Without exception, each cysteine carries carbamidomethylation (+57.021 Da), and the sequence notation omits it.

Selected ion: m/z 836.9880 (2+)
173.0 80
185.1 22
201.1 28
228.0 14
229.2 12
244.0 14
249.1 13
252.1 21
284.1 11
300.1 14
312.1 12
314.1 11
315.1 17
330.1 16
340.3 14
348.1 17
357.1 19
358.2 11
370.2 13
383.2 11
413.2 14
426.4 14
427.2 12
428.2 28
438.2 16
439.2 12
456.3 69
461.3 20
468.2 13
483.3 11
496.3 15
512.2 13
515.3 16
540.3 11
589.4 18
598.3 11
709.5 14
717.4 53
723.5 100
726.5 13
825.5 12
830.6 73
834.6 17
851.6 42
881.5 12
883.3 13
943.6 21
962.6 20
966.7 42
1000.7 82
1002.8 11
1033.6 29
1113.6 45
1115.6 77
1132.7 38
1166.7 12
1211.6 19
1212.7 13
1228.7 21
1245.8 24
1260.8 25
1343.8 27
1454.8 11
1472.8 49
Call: INEAIVAVQAIIADPK[+8.0142] (firm)
Modified residues: a heavy SILAC label on K16
Formula: C69[13C]6H129N17[15N]2O23
Share of listed intensity explained: 29%
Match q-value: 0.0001
Peak annotations:
228.0 b2
252.1 y2
357.1 b3
428.2 b4
438.2 y4
717.4 y7-H2O
723.5 y14²⁺
962.6 y9
1033.6 y10
1115.6 y11-NH3
1132.7 y11
1228.7 y12-NH3
1245.8 y12

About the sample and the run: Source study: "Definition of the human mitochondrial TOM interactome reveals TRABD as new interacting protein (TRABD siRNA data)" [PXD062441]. Species: Homo sapiens. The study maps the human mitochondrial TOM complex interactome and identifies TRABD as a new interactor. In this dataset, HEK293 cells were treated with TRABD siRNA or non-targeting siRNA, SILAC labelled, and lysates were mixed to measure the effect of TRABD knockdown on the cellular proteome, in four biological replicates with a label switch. Experimental condition: strain: HEK293 Flp-In T-REx; material: whole cell lysate; medium: SILAC DMEM high glucose with 10% dialyzed FBS; time: 72 h after siRNA transfection; silac mix: TRABD siRNA versus non-targeting siRNA. The digest was prepared with trypsin. MS/MS on Orbitrap Ascend, fragmentation by HCD. MS2 resolution: low (0.5 m/z tolerance).